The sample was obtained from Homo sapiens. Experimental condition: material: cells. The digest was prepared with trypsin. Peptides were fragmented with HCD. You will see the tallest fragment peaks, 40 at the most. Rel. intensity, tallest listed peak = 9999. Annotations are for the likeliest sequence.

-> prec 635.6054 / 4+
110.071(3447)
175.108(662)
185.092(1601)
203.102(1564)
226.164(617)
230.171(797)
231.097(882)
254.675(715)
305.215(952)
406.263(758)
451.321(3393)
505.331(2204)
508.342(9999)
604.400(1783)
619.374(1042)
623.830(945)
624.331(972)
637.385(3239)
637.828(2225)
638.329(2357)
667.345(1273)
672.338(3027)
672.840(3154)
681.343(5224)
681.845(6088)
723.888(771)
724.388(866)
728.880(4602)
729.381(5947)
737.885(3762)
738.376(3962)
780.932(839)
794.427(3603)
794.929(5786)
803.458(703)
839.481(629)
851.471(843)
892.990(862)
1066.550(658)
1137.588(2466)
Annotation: 451.321 is y1, 226.164 is y1++, 508.342 is y2, 254.675 is y2++, 637.385 is y3, 839.481 is y5, 406.263 is b1, 505.331 is b2, 604.400 is b3, 1066.550 is b8, 1137.588 is b9, 637.828 is b10++, 681.343 is b11++, 737.885 is b12++, 794.427 is b13++, 619.374 is y3-H2O, 672.338 is b11-H2O++, 728.880 is b12-H2O++, 175.108 is TT-CO internal, 185.092 is TT-H2O internal, 203.102 is TT internal, 231.097 is TE internal, 110.071 is imm(H), 305.215 is cleaved tag, 638.329 is b10++ M+1, 672.840 is b11-H2O++ M+1, 681.845 is b11++ M+1, 729.381 is b12-H2O++ M+1, 794.929 is b13++ M+1
Peptide: [TMTpro]-TVVSGSC[Carbamidomethyl]AAHSLLITTEGK[TMTpro]
Confidence in the match: firm
Molecular formula: C97[13C]14H189N25[15N]4O35S | Precursor error: -1.9 ppm | Explained intensity: 87% | Backbone bonds with an ion: 13 of 18 | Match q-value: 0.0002 | Protein: Protein RCC2 (RCC2, Q9P258) | Precursor neutral mass: 2538.392 Da | Order not shown by the fragments: S4-A8